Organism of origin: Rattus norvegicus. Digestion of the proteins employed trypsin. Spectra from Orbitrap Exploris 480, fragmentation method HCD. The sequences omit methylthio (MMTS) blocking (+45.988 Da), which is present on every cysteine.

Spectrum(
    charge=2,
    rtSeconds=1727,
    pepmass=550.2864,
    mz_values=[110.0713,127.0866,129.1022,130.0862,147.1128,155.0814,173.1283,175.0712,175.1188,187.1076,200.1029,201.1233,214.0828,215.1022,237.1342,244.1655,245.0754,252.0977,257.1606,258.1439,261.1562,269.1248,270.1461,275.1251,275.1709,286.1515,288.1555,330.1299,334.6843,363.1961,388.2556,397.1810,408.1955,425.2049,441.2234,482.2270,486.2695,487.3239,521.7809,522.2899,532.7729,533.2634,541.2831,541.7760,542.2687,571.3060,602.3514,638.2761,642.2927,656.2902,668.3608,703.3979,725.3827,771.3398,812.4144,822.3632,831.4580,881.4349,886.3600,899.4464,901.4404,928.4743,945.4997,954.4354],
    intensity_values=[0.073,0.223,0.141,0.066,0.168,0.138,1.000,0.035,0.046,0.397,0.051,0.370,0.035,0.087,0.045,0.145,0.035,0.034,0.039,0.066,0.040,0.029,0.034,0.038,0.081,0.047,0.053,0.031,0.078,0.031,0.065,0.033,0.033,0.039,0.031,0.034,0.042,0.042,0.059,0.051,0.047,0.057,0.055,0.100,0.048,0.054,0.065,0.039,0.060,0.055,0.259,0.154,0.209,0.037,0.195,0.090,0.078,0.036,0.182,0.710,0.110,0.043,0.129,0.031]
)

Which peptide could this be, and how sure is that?
GPNQTDVLQK, 0.90

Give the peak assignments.
a2 = 127.0866; y1 = 147.1128; y6 = 703.3979; y1-H2O = 129.1022; b2 = 155.0814; y8 = 945.4997; parent-NH3++ = 541.7760; y2 = 275.1709; y7 = 831.4580; y1-NH3 = 130.0862; y2-NH3 = 258.1439; y3 = 388.2556; y5 = 602.3514; y9++ = 521.7809; parent-H2O++ = 541.2831; y8-NH3 = 928.4743; y4 = 487.3239; y2-H2O = 257.1606; b3-NH3 = 252.0977; b4 = 397.1810; b3 = 269.1248